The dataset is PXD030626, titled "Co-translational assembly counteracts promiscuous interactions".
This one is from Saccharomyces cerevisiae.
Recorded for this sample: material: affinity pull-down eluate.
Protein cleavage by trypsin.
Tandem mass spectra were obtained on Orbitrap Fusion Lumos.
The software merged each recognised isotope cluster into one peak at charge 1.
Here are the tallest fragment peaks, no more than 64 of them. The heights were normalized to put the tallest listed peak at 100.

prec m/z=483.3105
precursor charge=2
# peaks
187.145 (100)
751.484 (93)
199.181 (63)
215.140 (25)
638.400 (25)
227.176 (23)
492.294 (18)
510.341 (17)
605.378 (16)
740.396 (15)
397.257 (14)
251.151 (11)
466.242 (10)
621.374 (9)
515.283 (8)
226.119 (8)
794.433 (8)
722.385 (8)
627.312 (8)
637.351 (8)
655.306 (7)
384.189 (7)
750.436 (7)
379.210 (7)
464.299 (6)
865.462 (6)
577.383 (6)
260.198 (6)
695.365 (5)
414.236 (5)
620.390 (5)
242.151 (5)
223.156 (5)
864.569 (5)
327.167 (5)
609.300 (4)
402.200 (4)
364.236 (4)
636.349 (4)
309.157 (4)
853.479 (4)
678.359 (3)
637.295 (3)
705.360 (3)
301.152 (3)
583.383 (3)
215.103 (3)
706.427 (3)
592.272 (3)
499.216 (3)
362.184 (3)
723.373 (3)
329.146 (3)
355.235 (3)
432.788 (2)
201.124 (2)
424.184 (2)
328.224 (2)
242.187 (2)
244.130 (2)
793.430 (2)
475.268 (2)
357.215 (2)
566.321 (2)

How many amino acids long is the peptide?
It contains 8 residues.

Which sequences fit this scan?
- TLLQLHIK 99%

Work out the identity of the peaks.
a2 at 187.15, y6 at 751.48, internal LL-CO at 199.18, b2 at 215.14, y5 at 638.40, internal LL at 227.18, internal LQLH at 492.29, y4 at 510.34, y3 at 397.26, internal LH at 251.15, y5-NH3 at 621.37, internal QLH at 379.21, y2 at 260.20, internal LQ at 242.15, internal LH-CO at 223.16, y7 at 864.57, internal LHI at 364.24, b6 at 706.43, internal LLQ at 355.24, y7++ at 432.79, b3 at 328.22, y2-H2O at 242.19

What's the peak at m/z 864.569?
The ion y7 accounts for m/z 864.569: the last 7 residues (LLQLHIK), charge 1+.

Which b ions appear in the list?
b2, b3 and b6.